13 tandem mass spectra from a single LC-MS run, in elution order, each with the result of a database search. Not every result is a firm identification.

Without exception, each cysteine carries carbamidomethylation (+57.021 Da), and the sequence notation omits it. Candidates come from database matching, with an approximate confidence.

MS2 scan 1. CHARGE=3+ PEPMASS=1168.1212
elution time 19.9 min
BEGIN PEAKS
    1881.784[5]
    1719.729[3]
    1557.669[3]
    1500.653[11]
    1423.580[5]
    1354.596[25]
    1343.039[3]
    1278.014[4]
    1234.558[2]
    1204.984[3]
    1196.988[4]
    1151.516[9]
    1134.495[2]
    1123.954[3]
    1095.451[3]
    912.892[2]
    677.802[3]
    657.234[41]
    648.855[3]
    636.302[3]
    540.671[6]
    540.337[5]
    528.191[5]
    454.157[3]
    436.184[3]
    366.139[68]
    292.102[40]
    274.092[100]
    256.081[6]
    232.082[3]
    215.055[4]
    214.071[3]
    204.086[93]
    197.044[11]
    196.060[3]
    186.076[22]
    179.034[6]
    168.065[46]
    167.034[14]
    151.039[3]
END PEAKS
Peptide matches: {"CIN[Glycan:HexNAc4Hex5Fuc1NeuAc2]QSICEK": 0.90}
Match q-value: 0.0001
Assignments:
m/z 168.07: HexNAc-2H2O oxonium
m/z 186.08: HexNAc-H2O oxonium
m/z 204.09: HexNAc oxonium
m/z 274.09: NeuAc-H2O oxonium
m/z 292.10: NeuAc oxonium
m/z 366.14: HexHexNAc oxonium
m/z 436.18: y3
m/z 528.19: Hex2HexNAc oxonium
m/z 636.30: y5
m/z 657.23: HexHexNAcNeuAc oxonium
m/z 677.80: Y1^2
m/z 1151.52: Y0
m/z 1354.60: Y1
m/z 1500.65: Y1+Fuc
m/z 1557.67: Y2
m/z 1719.73: Y3
m/z 1881.78: Y4

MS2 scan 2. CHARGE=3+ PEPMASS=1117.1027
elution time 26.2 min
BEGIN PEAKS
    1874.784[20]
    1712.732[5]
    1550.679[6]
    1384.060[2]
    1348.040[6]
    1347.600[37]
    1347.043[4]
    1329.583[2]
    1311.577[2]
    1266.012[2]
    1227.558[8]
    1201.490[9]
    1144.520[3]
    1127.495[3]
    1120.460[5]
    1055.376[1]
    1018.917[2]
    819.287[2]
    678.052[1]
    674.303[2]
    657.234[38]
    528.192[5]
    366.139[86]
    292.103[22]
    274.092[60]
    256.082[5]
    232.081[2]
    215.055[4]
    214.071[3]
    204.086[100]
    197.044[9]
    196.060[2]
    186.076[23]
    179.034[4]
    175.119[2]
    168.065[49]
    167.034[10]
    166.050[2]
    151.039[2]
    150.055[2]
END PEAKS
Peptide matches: unidentified

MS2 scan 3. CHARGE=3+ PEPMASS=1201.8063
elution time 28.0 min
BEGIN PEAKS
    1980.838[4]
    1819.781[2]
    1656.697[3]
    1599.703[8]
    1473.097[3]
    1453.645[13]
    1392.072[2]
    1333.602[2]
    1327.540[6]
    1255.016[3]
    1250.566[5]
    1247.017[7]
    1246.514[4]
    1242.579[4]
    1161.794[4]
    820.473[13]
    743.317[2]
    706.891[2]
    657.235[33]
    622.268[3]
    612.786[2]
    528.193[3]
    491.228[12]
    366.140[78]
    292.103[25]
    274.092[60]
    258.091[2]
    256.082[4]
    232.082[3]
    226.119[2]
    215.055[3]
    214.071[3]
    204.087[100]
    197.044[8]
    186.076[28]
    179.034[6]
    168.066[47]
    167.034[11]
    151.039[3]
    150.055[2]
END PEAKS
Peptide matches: {"LGN[Glycan:HexNAc4Hex5Fuc1NeuAc2]WSAMPSCK picked at isotope +2": 0.90}
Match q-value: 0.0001
Assignments:
m/z 168.07: HexNAc-2H2O oxonium
m/z 186.08: HexNAc-H2O oxonium
m/z 204.09: HexNAc oxonium
m/z 274.09: NeuAc-H2O oxonium
m/z 292.10: NeuAc oxonium
m/z 366.14: HexHexNAc oxonium
m/z 491.23: y4
m/z 528.19: Hex2HexNAc oxonium
m/z 622.27: y5
m/z 657.24: HexHexNAcNeuAc oxonium
m/z 743.32: b7-NH3
m/z 1250.57: Y0
m/z 1453.65: Y1
m/z 1599.70: Y1+Fuc
m/z 1656.70: Y2
m/z 1980.84: Y4

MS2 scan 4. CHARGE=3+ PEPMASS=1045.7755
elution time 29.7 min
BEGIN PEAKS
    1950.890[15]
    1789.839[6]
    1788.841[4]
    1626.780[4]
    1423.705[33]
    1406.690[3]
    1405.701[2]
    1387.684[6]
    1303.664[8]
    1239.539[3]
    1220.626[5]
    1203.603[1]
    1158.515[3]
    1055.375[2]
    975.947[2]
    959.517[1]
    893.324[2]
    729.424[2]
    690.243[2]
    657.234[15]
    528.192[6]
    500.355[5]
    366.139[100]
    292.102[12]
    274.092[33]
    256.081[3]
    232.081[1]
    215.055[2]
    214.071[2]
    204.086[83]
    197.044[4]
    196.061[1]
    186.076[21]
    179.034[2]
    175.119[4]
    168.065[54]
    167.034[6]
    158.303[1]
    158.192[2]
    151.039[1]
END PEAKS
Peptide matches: {"N[Glycan:HexNAc4Hex5NeuAc1]FTENDLLVR picked at isotope +1": 0.90}
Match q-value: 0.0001
Assignments:
m/z 168.07: HexNAc-2H2O oxonium
m/z 175.12: y1
m/z 186.08: HexNAc-H2O oxonium
m/z 204.09: HexNAc oxonium
m/z 274.09: NeuAc-H2O oxonium
m/z 292.10: NeuAc oxonium
m/z 366.14: HexHexNAc oxonium
m/z 500.36: y4
m/z 528.19: Hex2HexNAc oxonium
m/z 657.23: HexHexNAcNeuAc oxonium
m/z 729.42: y6
m/z 959.52: y8
m/z 975.95: Y4^2
m/z 1220.63: Y0
m/z 1423.71: Y1
m/z 1626.78: Y2
m/z 1788.84: Y3
m/z 1789.84: Y3 13C
m/z 1950.89: Y4

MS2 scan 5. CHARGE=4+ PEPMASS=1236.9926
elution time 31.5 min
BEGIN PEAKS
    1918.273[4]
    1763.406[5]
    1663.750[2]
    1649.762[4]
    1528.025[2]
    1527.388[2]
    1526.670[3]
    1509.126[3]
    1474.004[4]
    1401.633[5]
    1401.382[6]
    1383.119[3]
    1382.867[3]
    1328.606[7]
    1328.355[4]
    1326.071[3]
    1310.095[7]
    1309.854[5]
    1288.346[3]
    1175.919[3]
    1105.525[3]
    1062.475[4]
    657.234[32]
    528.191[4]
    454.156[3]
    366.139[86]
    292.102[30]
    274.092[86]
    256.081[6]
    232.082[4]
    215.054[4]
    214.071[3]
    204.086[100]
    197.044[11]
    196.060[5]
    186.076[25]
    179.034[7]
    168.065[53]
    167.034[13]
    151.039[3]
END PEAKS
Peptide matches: no confident match

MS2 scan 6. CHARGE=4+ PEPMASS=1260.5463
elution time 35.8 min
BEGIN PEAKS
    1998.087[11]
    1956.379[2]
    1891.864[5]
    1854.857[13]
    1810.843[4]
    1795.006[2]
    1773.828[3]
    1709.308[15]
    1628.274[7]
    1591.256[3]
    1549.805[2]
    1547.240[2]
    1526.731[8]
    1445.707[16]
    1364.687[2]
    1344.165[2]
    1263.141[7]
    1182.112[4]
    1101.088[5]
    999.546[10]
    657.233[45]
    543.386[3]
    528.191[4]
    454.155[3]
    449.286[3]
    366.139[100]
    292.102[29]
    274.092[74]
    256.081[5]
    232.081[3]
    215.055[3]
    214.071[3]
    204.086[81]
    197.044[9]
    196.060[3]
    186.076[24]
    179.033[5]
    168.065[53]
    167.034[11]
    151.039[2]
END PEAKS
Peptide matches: no peptide assigned

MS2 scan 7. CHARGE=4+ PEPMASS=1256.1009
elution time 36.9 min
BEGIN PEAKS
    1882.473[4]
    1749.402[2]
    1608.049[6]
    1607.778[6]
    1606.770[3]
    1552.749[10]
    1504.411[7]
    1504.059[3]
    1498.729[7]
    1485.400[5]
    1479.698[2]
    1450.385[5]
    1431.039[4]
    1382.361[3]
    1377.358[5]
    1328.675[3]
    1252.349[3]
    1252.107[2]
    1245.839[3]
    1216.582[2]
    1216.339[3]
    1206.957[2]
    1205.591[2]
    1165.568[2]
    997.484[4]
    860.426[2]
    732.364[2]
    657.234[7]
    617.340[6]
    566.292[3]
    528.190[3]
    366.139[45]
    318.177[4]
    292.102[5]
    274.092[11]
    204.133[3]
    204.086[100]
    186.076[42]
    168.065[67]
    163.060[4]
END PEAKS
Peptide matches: {"TKPREEQFNSTFRVVSVLTVVHQDWLNGK plus an N-glycan near 1607 Da; its composition is open": 0.90}
Assignments:
m/z 168.07: HexNAc-2H2O oxonium
m/z 186.08: HexNAc-H2O oxonium
m/z 204.09: HexNAc oxonium
m/z 204.13: y2
m/z 318.18: y3
m/z 366.14: HexHexNAc oxonium
m/z 528.19: Hex2HexNAc oxonium
m/z 617.34: y5
m/z 732.36: y6
m/z 860.43: y7
m/z 997.48: y8
m/z 1382.36: Y4^3
m/z 1882.47: Y1+Fuc^2

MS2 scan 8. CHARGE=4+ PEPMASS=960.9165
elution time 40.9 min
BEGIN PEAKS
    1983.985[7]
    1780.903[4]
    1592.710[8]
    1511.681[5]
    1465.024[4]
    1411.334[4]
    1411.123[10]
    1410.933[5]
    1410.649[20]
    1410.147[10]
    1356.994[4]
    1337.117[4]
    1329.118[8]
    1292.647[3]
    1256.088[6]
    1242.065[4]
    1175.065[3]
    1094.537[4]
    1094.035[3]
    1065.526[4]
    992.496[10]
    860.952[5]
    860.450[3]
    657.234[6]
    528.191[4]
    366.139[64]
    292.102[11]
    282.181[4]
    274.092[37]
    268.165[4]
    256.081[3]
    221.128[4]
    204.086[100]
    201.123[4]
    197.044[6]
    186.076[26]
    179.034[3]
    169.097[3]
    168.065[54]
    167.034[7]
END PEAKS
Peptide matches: no peptide assigned

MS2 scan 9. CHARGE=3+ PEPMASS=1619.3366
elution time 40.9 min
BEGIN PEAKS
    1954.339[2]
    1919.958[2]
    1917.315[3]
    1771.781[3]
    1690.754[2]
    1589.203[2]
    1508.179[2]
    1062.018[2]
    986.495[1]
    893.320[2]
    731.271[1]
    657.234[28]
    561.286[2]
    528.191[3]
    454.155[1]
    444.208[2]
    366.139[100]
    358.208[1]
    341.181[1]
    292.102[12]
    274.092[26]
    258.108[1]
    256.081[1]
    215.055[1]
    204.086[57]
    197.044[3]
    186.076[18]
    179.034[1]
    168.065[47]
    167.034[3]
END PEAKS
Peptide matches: no reliable match

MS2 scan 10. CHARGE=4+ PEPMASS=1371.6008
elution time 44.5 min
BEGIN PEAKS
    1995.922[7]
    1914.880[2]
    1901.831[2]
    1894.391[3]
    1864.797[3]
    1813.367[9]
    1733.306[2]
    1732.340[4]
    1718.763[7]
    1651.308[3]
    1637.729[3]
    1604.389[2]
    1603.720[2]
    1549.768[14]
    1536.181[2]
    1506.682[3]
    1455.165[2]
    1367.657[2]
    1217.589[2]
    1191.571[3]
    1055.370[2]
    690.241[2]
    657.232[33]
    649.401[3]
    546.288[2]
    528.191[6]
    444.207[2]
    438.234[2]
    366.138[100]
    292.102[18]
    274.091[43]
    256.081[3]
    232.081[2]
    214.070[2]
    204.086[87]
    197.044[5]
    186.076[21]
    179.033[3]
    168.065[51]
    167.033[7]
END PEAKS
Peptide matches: no confident match

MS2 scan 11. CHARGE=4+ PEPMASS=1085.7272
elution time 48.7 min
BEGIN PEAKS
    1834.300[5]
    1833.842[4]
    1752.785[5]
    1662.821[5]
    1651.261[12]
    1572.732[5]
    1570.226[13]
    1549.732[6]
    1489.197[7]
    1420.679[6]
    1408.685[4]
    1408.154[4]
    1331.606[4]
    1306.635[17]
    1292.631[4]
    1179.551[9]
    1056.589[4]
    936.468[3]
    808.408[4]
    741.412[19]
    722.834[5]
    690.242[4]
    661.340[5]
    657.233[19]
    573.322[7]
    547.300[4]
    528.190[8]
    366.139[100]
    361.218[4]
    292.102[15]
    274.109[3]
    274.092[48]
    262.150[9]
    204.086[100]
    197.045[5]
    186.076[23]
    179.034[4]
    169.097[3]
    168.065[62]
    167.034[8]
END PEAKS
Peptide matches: {"MLNTSSLLEQLNEQFNWVSR, glycosylated (about 1931 Da of glycan, composition uncertain)": 0.90}
Assignments:
m/z 168.07: HexNAc-2H2O oxonium
m/z 186.08: HexNAc-H2O oxonium
m/z 204.09: HexNAc oxonium
m/z 262.15: y2
m/z 361.22: y3
m/z 366.14: HexHexNAc oxonium
m/z 528.19: Hex2HexNAc oxonium
m/z 547.30: y4
m/z 661.34: y5
m/z 808.41: y6
m/z 936.47: y7
m/z 1179.55: y9
m/z 1292.63: y10
m/z 1306.64: Y1^2
m/z 1420.68: y11
m/z 1489.20: Y3^2
m/z 1549.73: y12
m/z 1570.23: Y4^2
m/z 1651.26: Y5^2
m/z 1662.82: y13

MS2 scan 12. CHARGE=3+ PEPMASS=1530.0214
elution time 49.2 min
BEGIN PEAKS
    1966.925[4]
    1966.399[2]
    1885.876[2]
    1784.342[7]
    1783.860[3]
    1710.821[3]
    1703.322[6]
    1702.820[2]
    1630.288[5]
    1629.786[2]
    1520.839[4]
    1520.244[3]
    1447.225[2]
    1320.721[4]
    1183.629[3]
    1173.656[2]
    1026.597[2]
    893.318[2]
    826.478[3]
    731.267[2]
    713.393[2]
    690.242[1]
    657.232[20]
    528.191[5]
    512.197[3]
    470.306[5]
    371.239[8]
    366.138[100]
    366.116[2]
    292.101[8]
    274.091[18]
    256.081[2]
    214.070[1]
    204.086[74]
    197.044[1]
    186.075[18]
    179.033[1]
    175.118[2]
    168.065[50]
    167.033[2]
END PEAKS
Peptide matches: {"VSN[Glycan:HexNAc5Hex6Fuc1NeuAc1]QTLSLFFTVLQDVPVR": 0.90}
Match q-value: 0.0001
Assignments:
m/z 168.07: HexNAc-2H2O oxonium
m/z 175.12: y1
m/z 186.08: HexNAc-H2O oxonium
m/z 204.09: HexNAc oxonium
m/z 274.09: NeuAc-H2O oxonium
m/z 292.10: NeuAc oxonium
m/z 366.14: HexHexNAc oxonium
m/z 371.24: y3
m/z 470.31: y4
m/z 512.20: HexHexNAcFuc oxonium
m/z 528.19: Hex2HexNAc oxonium
m/z 657.23: HexHexNAcNeuAc oxonium
m/z 713.39: y6
m/z 826.48: y7
m/z 1026.60: y9
m/z 1173.66: y10
m/z 1183.63: Y1^2
m/z 1320.72: y11
m/z 1447.23: Y4^2
m/z 1520.84: y13

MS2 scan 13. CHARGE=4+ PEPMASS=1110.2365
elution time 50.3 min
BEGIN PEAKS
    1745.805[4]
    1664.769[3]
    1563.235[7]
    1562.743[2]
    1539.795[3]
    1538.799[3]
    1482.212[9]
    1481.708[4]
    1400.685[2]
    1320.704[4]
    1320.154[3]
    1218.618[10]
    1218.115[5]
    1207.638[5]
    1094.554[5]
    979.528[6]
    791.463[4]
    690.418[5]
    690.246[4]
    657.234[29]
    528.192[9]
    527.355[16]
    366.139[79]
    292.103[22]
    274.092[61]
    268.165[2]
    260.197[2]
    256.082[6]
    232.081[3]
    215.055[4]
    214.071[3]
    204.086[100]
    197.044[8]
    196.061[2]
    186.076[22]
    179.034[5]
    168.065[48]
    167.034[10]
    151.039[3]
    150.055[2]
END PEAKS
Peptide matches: {"AFITN[Glycan:HexNAc4Hex5NeuAc2]FSMIIDGMTYPGIIK picked at isotope +1": 0.90}
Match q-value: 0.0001
Assignments:
m/z 168.07: HexNAc-2H2O oxonium
m/z 186.08: HexNAc-H2O oxonium
m/z 204.09: HexNAc oxonium
m/z 260.20: y2
m/z 268.17: PGI internal
m/z 274.09: NeuAc-H2O oxonium
m/z 292.10: NeuAc oxonium
m/z 366.14: HexHexNAc oxonium
m/z 527.36: y5
m/z 528.19: Hex2HexNAc oxonium
m/z 657.23: HexHexNAcNeuAc oxonium
m/z 690.42: y6
m/z 791.46: y7
m/z 979.53: y9
m/z 1094.55: y10
m/z 1207.64: y11
m/z 1218.12: Y1^2
m/z 1218.62: Y1^2 13C
m/z 1400.69: Y3^2
m/z 1481.71: Y4^2
m/z 1482.21: Y4^2 13C
m/z 1538.80: y14
m/z 1539.80: y14 13C
m/z 1562.74: Y5^2
m/z 1563.24: Y5^2 13C

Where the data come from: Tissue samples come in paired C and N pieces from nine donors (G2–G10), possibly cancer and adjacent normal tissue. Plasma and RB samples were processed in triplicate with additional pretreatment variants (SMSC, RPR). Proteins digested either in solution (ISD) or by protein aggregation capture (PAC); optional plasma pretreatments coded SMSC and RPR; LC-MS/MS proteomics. Sample conditions: material: plasma. Proteins were digested with trypsin. The spectra were recorded with HCD fragmentation.